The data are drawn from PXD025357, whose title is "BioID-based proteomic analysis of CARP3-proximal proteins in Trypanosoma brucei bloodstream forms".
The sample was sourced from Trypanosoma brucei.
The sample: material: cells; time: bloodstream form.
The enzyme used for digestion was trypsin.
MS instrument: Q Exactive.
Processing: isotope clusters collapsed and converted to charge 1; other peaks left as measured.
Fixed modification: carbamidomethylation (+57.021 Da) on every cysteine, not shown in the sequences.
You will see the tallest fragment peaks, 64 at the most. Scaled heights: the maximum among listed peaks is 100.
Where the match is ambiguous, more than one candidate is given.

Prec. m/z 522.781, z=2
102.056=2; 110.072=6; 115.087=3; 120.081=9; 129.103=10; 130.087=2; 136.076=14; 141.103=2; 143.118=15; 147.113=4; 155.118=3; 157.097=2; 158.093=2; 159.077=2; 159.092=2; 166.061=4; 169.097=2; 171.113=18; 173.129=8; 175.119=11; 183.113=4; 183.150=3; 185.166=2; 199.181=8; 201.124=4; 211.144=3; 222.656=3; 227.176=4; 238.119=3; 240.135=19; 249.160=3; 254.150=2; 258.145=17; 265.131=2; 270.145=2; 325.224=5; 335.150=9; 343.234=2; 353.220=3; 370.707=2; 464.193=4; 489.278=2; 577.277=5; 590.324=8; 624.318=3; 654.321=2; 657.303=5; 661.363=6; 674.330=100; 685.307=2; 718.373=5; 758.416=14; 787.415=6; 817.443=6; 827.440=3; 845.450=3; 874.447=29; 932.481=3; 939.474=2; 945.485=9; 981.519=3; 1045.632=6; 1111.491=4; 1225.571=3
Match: VASLPLECR
Confidence in the match: secure
Also possible: -
PTMs: only the fixed ones | Explained intensity: 62% | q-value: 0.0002 | From protein: Valine--tRNA ligase, mitochondrial (Tb06.26G9.740, Q587B4) | Position in protein: 685-693 | Species: Trypanosoma brucei | Neutral mass: 1043.547 Da | Order not fixed by the main ion series: none
Peak identities:
102.056=2 (imm(E)); 110.072=6 (unassigned); 115.087=3 (unassigned); 120.081=9 (unassigned); 129.103=10 (unassigned); 130.087=2 (unassigned); 136.076=14 (unassigned); 141.103=2 (unassigned); 143.118=15 (a2); 147.113=4 (unassigned); 155.118=3 (unassigned); 157.097=2 (unassigned); 158.093=2 (y1-NH3); 159.077=2 (int. AS); 159.092=2 (unassigned); 166.061=4 (unassigned); 169.097=2 (unassigned); 171.113=18 (b2); 173.129=8 (int. SL-CO); 175.119=11 (y1); 183.113=4 (int. SL-H2O); 183.150=3 (int. LP-CO); 185.166=2 (unassigned); 199.181=8 (unassigned); 201.124=4 (int. SL); 211.144=3 (int. LP); 222.656=3 (unassigned); 227.176=4 (unassigned); 238.119=3 (unassigned); 240.135=19 (b3-H2O); 249.160=3 (unassigned); 254.150=2 (unassigned); 258.145=17 (b3); 265.131=2 (unassigned); 270.145=2 (unassigned); 325.224=5 (unassigned); 335.150=9 (y2); 343.234=2 (unassigned); 353.220=3 (b4-H2O); 370.707=2 (unassigned); 464.193=4 (y3); 489.278=2 (unassigned); 577.277=5 (y4); 590.324=8 (unassigned); 624.318=3 (unassigned); 654.321=2 (unassigned); 657.303=5 (y5-NH3); 661.363=6 (unassigned); 674.330=100 (y5); 685.307=2 (unassigned); 718.373=5 (unassigned); 758.416=14 (unassigned); 787.415=6 (y6); 817.443=6 (unassigned); 827.440=3 (unassigned); 845.450=3 (unassigned); 874.447=29 (y7); 932.481=3 (unassigned); 939.474=2 (unassigned); 945.485=9 (y8); 981.519=3 (unassigned); 1045.632=6 (unassigned); 1111.491=4 (unassigned); 1225.571=3 (unassigned)